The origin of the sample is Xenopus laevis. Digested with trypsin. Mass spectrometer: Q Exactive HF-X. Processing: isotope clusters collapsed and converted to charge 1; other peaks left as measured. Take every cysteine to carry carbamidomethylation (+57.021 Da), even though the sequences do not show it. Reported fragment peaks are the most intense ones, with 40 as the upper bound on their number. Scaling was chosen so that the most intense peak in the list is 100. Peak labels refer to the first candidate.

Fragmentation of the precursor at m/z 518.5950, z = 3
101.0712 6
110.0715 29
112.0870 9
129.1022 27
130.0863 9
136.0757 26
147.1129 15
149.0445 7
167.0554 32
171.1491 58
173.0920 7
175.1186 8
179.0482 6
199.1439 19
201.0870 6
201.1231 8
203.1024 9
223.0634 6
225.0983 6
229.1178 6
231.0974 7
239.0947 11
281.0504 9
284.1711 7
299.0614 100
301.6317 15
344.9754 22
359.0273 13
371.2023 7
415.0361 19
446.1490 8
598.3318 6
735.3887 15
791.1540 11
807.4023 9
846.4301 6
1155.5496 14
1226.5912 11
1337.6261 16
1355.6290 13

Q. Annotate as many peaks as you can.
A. {"101.07": "imm. Q", "110.07": "imm. H", "129.10": "y1-H2O", "130.09": "y1-NH3", "136.08": "imm. Y", "147.11": "y1", "171.15": "a2", "173.09": "int EA-CO", "199.14": "b2", "201.09": "int EA", "201.12": "int VE-CO", "225.10": "int SH", "229.12": "int VE", "284.17": "y2", "371.20": "y3", "598.33": "y5", "735.39": "y6", "846.43": "y7-NH3", "1155.55": "y9", "1226.59": "y10", "1337.63": "y11-H2O", "1355.63": "y11"}

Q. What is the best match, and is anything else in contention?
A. VVEAYEQHVQSHK
Probability correct: 99%

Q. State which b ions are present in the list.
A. b2.

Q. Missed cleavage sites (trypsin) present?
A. None were missed.

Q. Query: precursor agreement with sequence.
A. Against the calculated m/z of 518.5951, the error is -0.2 ppm.